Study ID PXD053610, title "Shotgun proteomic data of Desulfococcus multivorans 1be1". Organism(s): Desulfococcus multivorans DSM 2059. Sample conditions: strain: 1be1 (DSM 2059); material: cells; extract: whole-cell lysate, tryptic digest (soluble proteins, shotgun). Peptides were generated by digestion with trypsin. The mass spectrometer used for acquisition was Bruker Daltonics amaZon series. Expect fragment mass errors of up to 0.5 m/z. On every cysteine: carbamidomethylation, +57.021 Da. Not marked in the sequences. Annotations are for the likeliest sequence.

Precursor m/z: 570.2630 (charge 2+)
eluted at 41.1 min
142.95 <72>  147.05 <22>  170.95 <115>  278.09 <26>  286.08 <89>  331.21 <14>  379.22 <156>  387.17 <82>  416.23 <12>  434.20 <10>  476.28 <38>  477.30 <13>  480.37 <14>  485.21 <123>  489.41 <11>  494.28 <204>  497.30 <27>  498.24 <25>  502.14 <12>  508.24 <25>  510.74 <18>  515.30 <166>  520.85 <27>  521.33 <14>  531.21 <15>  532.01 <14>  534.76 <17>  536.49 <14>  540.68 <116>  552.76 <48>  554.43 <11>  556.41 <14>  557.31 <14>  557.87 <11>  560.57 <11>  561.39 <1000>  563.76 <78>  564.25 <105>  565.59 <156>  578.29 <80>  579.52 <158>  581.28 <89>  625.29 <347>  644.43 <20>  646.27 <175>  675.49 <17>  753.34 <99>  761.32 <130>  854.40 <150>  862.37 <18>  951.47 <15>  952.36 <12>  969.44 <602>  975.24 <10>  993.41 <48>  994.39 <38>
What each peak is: 147.05 is y1, 170.95 is b2, 278.09 is y2, 286.08 is b3, 379.22 is y3, 387.17 is b4, 476.28 is y4-H2O, 485.21 is y8²⁺, 494.28 is y4, 497.30 is b5-H2O, 515.30 is b5, 561.39 is p-H2O²⁺, 625.29 is y5, 646.27 is b6, 753.34 is y6, 761.32 is b7, 854.40 is y7, 862.37 is b8, 969.44 is y8, 993.41 is b9, 994.39 is b9 isotope
Rank 1: AVDTQMDTMK
Probability correct: 0.99
Modified residues: none | Chemical formula: C45H78N12O18S2 | Calculated monoisotopic mass: 1138.4998 Da | Precursor error: +10.2 ppm | Share of listed intensity explained: 74% | Bond coverage: 8 of 9 | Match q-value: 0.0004 | Protein's organism: Desulfococcus multivorans | Precursor neutral mass: 1138.511 Da | Order taken from the database: A1-V2